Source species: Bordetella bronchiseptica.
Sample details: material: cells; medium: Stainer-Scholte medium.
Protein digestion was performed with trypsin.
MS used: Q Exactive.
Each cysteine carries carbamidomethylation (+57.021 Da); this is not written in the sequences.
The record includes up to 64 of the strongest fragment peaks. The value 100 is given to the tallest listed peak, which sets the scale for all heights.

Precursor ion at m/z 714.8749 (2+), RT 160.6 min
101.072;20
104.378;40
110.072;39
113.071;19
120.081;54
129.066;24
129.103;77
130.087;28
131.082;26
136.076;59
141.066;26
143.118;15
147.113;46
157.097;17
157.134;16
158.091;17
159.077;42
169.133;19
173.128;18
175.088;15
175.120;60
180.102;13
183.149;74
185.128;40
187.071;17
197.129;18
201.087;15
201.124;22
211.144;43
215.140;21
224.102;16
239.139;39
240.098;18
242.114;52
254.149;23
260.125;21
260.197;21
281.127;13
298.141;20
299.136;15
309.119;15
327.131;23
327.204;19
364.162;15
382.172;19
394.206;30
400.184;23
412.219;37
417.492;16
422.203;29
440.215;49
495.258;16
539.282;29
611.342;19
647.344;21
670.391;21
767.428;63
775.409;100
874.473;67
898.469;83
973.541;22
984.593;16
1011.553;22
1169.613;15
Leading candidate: GTTGTIMGVSTYLK (99%)
Modified residues: none; Chemical formula: C62H105N15O21S; Calculated mass: 1427.7330 Da; Error: +1.6 ppm; Matched intensity: 33%; Cleavages seen: 8 of 13; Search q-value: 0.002; Protein match: Cysteine synthase (cysM, A0ABR4RA02); Protein's organism: Bordetella bronchiseptica; Specificity: one end was not made by the enzyme; Order not fixed by the main ion series: G1-T2, G4-T5, G8-V9, S10-Y12
Matched peaks: y1-H2O 129.103, y1-NH3 130.087, a2 131.082, imm(Y) 136.076, b2-H2O 141.066, y1 147.113, b2 159.077, b3-H2O 242.114, b3 260.125, y2 260.197, b4-H2O 299.136, b5-H2O 400.184, y5 611.342, y7 767.428, y8 898.469, y9 1011.553, y11 1169.613